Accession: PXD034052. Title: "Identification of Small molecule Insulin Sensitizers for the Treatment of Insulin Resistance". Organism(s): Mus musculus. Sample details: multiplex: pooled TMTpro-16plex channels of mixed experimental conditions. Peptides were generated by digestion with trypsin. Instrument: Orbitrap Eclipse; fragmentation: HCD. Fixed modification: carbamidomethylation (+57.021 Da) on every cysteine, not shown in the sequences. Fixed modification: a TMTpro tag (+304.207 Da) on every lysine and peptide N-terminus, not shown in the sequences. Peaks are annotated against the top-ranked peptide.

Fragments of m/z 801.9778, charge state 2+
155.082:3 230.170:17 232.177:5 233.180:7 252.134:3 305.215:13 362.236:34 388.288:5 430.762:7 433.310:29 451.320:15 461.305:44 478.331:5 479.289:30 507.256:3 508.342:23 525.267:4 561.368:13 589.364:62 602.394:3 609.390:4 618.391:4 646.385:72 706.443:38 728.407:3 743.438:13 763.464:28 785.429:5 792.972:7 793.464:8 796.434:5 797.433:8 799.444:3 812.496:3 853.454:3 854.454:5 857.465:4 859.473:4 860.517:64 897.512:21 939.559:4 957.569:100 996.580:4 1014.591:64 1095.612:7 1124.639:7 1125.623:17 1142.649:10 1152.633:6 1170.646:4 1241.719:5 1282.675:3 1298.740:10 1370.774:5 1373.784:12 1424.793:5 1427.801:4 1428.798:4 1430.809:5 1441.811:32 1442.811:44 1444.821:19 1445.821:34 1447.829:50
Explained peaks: 451.320: y(1), 508.342: y(2), 609.390: y(3), 706.443: y(4), 763.464: y(5), 860.517: y(6), 430.762: y(6)++, 957.569: y(7), 479.289: y(7)++, 1014.591: y(8), 1142.649: y(9), 1241.719: y(10), 362.236: b(1), 461.305: b(2), 589.364: b(3), 646.385: b(4), 743.438: b(5), 897.512: b(7), 1095.612: b(9), 1152.633: b(10), 939.559: y(7)-H2O, 996.580: y(8)-H2O, 1124.639: y(9)-H2O, 1125.623: y(9)-NH3, 433.310: a(2), 561.368: a(3), 618.391: a(4), 792.972: p-H2O++, 793.464: p-NH3++, 155.082: internal GP, 252.134: internal GPP, 507.256: internal PPGPTG, 305.215: tag ion
Candidate: GVQGPPGPTGK (99%)
Theoretical neutral mass: 1601.9386 Da
Precursor mass error: +1.5 ppm
Intensity explained: 70%
Backbone bonds with an ion: 10 of 10
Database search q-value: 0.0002
Order taken from the database: none